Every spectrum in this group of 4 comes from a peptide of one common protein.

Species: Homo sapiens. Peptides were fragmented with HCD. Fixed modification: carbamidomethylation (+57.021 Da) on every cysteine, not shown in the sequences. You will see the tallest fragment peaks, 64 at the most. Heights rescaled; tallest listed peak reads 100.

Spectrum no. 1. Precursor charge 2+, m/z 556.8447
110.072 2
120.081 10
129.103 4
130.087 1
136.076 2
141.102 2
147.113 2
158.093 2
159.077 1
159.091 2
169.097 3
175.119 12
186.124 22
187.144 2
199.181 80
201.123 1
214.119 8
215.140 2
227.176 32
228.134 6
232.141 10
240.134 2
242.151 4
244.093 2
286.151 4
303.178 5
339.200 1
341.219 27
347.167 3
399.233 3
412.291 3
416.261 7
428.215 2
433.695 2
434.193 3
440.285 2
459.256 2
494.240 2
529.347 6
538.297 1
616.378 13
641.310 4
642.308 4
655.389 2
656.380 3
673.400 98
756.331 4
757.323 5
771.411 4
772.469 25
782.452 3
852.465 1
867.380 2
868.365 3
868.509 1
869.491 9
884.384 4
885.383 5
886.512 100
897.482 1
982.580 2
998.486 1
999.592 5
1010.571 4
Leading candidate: LINVGSLLQR
Assignment confidence: 99%
Interpreted peaks:
110.072 2 unassigned
120.081 10 unassigned
129.103 4 unassigned
130.087 1 unassigned
136.076 2 unassigned
141.102 2 unassigned
147.113 2 unassigned
158.093 2 y1-NH3
159.077 1 unassigned
159.091 2 unassigned
169.097 3 unassigned
175.119 12 y1
186.124 22 internal-NV-CO
187.144 2 unassigned
199.181 80 a2
201.123 1 internal-SL
214.119 8 internal-NV
215.140 2 unassigned
227.176 32 b2
228.134 6 internal-IN
232.141 10 unassigned
240.134 2 unassigned
242.151 4 internal-LQ
244.093 2 unassigned
286.151 4 y2-NH3
303.178 5 y2
339.200 1 unassigned
341.219 27 b3
347.167 3 unassigned
399.233 3 y3-NH3
412.291 3 a4
416.261 7 y3
428.215 2 unassigned
433.695 2 unassigned
434.193 3 unassigned
440.285 2 b4
459.256 2 unassigned
494.240 2 unassigned
529.347 6 y4
538.297 1 unassigned
616.378 13 y5
641.310 4 unassigned
642.308 4 unassigned
655.389 2 y6-H2O
656.380 3 y6-NH3
673.400 98 y6
756.331 4 unassigned
757.323 5 unassigned
771.411 4 unassigned
772.469 25 y7
782.452 3 unassigned
852.465 1 unassigned
867.380 2 unassigned
868.365 3 unassigned
868.509 1 y8-H2O
869.491 9 y8-NH3
884.384 4 unassigned
885.383 5 unassigned
886.512 100 y8
897.482 1 unassigned
982.580 2 unassigned
998.486 1 unassigned
999.592 5 y9
1010.571 4 unassigned

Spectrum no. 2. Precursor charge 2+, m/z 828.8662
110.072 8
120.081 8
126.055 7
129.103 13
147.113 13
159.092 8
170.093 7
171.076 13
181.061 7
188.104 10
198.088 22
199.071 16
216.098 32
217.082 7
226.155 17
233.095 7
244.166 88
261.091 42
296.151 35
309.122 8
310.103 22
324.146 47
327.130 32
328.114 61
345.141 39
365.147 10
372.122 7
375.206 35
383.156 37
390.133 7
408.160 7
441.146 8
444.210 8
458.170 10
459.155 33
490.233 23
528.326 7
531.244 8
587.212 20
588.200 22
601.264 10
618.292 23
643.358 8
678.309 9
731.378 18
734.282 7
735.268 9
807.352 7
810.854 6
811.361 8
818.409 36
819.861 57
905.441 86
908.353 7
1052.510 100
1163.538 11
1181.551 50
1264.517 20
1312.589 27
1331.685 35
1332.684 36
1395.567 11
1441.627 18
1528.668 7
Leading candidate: QSEMEFSSLQDMPK
Assignment confidence: 99%
Interpreted peaks:
110.072 8 unassigned
120.081 8 immonium F
126.055 7 unassigned
129.103 13 y1-H2O
147.113 13 y1
159.092 8 unassigned
170.093 7 unassigned
171.076 13 unassigned
181.061 7 unassigned
188.104 10 a2
198.088 22 b2-H2O
199.071 16 b2-NH3
216.098 32 b2
217.082 7 internal-SE
226.155 17 y2-H2O
233.095 7 internal-EM-CO
244.166 88 y2
261.091 42 internal-EM
296.151 35 unassigned
309.122 8 unassigned
310.103 22 unassigned
324.146 47 unassigned
327.130 32 b3-H2O
328.114 61 b3-NH3
345.141 39 b3
365.147 10 unassigned
372.122 7 internal-EME-H2O
375.206 35 y3
383.156 37 unassigned
390.133 7 internal-EME
408.160 7 internal-MEF
441.146 8 unassigned
444.210 8 internal-SLQD
458.170 10 b4-H2O
459.155 33 b4-NH3
490.233 23 y4
528.326 7 unassigned
531.244 8 unassigned
587.212 20 b5-H2O
588.200 22 b5-NH3
601.264 10 y5-NH3
618.292 23 y5
643.358 8 unassigned
678.309 9 unassigned
731.378 18 y6
734.282 7 b6-H2O
735.268 9 b6-NH3
807.352 7 unassigned
810.854 6 unassigned
811.361 8 unassigned
818.409 36 y7
819.861 57 parent-H2O(2+)
905.441 86 y8
908.353 7 b8-H2O
1052.510 100 y9
1163.538 11 y10-H2O
1181.551 50 y10
1264.517 20 b11-H2O
1312.589 27 y11
1331.685 35 unassigned
1332.684 36 unassigned
1395.567 11 b12-H2O
1441.627 18 y12
1528.668 7 y13

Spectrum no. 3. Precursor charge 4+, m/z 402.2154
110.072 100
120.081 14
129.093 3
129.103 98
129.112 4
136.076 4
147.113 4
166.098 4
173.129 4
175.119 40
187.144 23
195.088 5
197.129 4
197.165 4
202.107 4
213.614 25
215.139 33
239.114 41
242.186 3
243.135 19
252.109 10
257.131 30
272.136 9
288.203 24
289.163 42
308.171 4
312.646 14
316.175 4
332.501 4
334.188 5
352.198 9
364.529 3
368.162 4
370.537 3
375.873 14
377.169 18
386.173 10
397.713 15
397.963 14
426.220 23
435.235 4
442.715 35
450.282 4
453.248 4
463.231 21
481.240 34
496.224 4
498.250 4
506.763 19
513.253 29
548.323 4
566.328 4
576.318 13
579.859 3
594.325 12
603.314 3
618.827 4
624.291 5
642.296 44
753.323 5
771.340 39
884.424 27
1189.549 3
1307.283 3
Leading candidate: HTLELKLEESHNR
Assignment confidence: 99%
Interpreted peaks:
110.072 100 immonium H
120.081 14 unassigned
129.093 3 unassigned
129.103 98 unassigned
129.112 4 unassigned
136.076 4 unassigned
147.113 4 unassigned
166.098 4 unassigned
173.129 4 unassigned
175.119 40 y1
187.144 23 internal-TL-CO
195.088 5 unassigned
197.129 4 internal-TL-H2O
197.165 4 unassigned
202.107 4 unassigned
213.614 25 y3(2+)
215.139 33 internal-TL
239.114 41 b2
242.186 3 internal-LK
243.135 19 internal-LE
252.109 10 internal-HN
257.131 30 y4(2+)
272.136 9 y2-NH3
288.203 24 unassigned
289.163 42 y2
308.171 4 unassigned
312.646 14 y5-H2O(2+)
316.175 4 unassigned
332.501 4 unassigned
334.188 5 b3-H2O
352.198 9 b3
364.529 3 unassigned
368.162 4 unassigned
370.537 3 unassigned
375.873 14 y9(3+)
377.169 18 y6-H2O(2+)
386.173 10 y6(2+)
397.713 15 parent-H2O(4+)
397.963 14 parent-H2O(4+) isotope
426.220 23 y3
435.235 4 unassigned
442.715 35 y7(2+)
450.282 4 unassigned
453.248 4 a4
463.231 21 b4-H2O
481.240 34 b4
496.224 4 y4-NH3
498.250 4 y8-NH3(2+)
506.763 19 y8(2+)
513.253 29 y4
548.323 4 unassigned
566.328 4 a5
576.318 13 b5-H2O
579.859 3 unassigned
594.325 12 b5
603.314 3 unassigned
618.827 4 y10-H2O(2+)
624.291 5 y5-H2O
642.296 44 y5
753.323 5 y6-H2O
771.340 39 y6
884.424 27 y7
1189.549 3 unassigned
1307.283 3 unassigned

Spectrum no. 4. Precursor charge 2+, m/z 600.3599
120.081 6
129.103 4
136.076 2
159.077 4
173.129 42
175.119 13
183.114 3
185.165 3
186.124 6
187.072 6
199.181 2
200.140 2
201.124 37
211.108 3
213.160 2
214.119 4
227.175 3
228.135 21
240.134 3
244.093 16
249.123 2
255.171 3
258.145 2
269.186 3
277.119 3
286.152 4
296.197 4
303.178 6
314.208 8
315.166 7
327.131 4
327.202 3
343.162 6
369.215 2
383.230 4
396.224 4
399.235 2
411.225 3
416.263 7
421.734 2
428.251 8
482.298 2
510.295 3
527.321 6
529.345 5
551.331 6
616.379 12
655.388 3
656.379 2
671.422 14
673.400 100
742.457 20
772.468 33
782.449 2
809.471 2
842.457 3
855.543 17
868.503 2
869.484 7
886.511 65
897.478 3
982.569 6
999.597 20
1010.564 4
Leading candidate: SLINVGSLLQR
Assignment confidence: 99%
Interpreted peaks:
120.081 6 unassigned
129.103 4 unassigned
136.076 2 unassigned
159.077 4 unassigned
173.129 42 a2
175.119 13 y1
183.114 3 b2-H2O
185.165 3 unassigned
186.124 6 internal-NV-CO
187.072 6 unassigned
199.181 2 internal-LI-CO
200.140 2 internal-IN-CO
201.124 37 b2
211.108 3 unassigned
213.160 2 unassigned
214.119 4 internal-NV
227.175 3 internal-LI
228.135 21 internal-IN
240.134 3 internal-GSL-H2O
244.093 16 unassigned
249.123 2 unassigned
255.171 3 unassigned
258.145 2 internal-GSL
269.186 3 unassigned
277.119 3 unassigned
286.152 4 y2-NH3
296.197 4 b3-H2O
303.178 6 y2
314.208 8 b3
315.166 7 unassigned
327.131 4 unassigned
327.202 3 internal-INV
343.162 6 unassigned
369.215 2 unassigned
383.230 4 unassigned
396.224 4 unassigned
399.235 2 y3-NH3
411.225 3 b4-NH3
416.263 7 y3
421.734 2 unassigned
428.251 8 b4
482.298 2 unassigned
510.295 3 b5-NH3
527.321 6 b5
529.345 5 y4
551.331 6 unassigned
616.379 12 y5
655.388 3 y6-H2O
656.379 2 y6-NH3
671.422 14 unassigned
673.400 100 y6
742.457 20 unassigned
772.468 33 y7
782.449 2 unassigned
809.471 2 unassigned
842.457 3 unassigned
855.543 17 unassigned
868.503 2 y8-H2O
869.484 7 y8-NH3
886.511 65 y8
897.478 3 unassigned
982.569 6 y9-NH3
999.597 20 y9
1010.564 4 unassigned

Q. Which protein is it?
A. Cell cycle and apoptosis regulator protein 2 (CCAR2, Q8N163).

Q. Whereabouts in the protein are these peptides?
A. QSEMEFSSLQDMPK (680-693), SLINVGSLLQR (808-818), LINVGSLLQR (809-818), HTLELKLEESHNR (834-846).

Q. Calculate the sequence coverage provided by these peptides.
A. Covered: 38 of 923 residues = 4%.